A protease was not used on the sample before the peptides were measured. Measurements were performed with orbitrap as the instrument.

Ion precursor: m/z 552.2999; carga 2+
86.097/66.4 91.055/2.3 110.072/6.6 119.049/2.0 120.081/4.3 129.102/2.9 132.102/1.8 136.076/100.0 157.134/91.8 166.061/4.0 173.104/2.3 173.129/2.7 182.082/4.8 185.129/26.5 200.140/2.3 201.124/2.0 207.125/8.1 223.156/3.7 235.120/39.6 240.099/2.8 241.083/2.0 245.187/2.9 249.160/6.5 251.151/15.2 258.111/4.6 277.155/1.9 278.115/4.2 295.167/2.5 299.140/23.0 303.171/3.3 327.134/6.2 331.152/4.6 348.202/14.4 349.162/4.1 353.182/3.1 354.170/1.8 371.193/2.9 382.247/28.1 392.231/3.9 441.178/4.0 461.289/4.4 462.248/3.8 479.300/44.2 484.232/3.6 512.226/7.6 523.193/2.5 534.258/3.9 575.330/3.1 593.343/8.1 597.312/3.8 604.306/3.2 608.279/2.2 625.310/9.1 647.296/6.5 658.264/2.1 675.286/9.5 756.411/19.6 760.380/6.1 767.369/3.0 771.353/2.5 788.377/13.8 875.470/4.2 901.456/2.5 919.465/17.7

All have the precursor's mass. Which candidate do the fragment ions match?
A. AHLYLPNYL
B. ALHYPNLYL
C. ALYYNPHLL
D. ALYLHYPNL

Option C, ALYYNPHLL. Count of matched b and y ions: 3 for A, 4 for B, 9 for C and 4 for D.

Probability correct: 99%
Ion assignments:
132.102 y1 +L
245.187 y2 +L
382.247 y3 +H
479.300 y4 +P
593.343 y5 +N
756.411 y6 +Y
919.465 y7 +Y
185.129 b2 +AL
625.310 b5 +YYN
461.289 y4-H2O
608.279 b5-NH3
157.134 a2
207.125 internal PH-CO
223.156 internal HL-CO
235.120 internal PH
249.160 internal LY-CO
251.151 internal HL
277.155 internal LY
278.115 internal YN
299.140 internal YY-CO
327.134 internal YY
348.202 internal PHL
349.162 internal NPH
441.178 internal YYN
462.248 internal NPHL
512.226 internal YNPH
86.097 imm(L/I)
110.072 imm(H)
136.076 imm(Y)